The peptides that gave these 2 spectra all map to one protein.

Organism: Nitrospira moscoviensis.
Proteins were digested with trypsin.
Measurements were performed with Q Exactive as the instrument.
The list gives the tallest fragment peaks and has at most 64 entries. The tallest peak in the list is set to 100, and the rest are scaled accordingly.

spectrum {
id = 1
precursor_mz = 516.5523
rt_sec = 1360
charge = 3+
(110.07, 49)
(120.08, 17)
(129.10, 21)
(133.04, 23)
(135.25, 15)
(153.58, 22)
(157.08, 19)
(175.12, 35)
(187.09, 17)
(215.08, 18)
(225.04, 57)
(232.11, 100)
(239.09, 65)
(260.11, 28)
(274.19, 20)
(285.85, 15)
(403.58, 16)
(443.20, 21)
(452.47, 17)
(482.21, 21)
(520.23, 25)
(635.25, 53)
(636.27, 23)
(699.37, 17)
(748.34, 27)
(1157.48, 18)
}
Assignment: C(+57.02)VMGTNHIDNC(+57.02)AR (confidence 99%)
Fragment assignments: y1 +R (175.12), y4 +NC(+57.02)A (520.23), y5 +D (635.25), y6 +I (748.34), y7++ +H (443.20), b2 +C(+57.02)V (260.11), y11-NH3++ (636.27), a1 (133.04), a2 (232.11), immonium H (110.07)

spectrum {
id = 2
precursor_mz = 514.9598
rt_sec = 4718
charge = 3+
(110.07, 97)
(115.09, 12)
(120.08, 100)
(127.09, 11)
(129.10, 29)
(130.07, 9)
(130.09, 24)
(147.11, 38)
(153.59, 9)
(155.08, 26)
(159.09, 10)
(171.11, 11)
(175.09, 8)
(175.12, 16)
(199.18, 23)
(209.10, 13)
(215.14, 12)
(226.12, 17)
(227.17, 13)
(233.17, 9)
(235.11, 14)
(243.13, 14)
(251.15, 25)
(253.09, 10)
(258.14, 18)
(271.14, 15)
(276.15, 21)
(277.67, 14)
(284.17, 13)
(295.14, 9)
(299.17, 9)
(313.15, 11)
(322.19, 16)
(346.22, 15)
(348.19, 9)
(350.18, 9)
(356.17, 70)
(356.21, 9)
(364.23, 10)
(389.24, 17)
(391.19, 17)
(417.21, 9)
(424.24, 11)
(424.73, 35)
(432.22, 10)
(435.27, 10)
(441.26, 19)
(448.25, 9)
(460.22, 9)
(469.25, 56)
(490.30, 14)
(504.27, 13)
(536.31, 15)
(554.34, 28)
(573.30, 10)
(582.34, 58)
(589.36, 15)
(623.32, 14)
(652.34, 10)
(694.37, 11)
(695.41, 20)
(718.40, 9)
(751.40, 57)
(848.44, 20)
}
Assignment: FAHLLLPGASFLEK (confidence 99%)
Fragment assignments: y1 +K (147.11), y2 +E (276.15), y3 +L (389.24), y4 +F (536.31), y6 +AS (694.37), y7 +G (751.40), y8++ +P (424.73), b3 +FAH (356.17), b4 +L (469.25), b5 +L (582.34), y1-H2O (129.10), y1-NH3 (130.09), y2-H2O (258.14), y2-NH3++ (130.07), a4 (441.26), a5 (554.34), int(PG-CO) (127.09), int(PG) (155.08), int(LL-CO) (199.18), int(AH) (209.10), int(LE-CO) (215.14), int(PGA) (226.12), int(LL) (227.17), int(SF) (235.11), int(LE) (243.13), int(HL) (251.15), int(PGAS) (313.15), int(AHL) (322.19), int(SFL) (348.19), int(HLL) (364.23), int(AHLL) (435.27), int(PGASF) (460.22), int(PGASFL) (573.30), immonium H (110.07), immonium F (120.08)

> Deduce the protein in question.
Formate dehydrogenase, alpha subunit (fdsA, A0A0K2GHV6).

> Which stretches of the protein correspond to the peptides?
CVMGTNHIDNCAR (337-349), FAHLLLPGASFLEK (648-661).

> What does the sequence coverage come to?
27 of 916 residues (3%).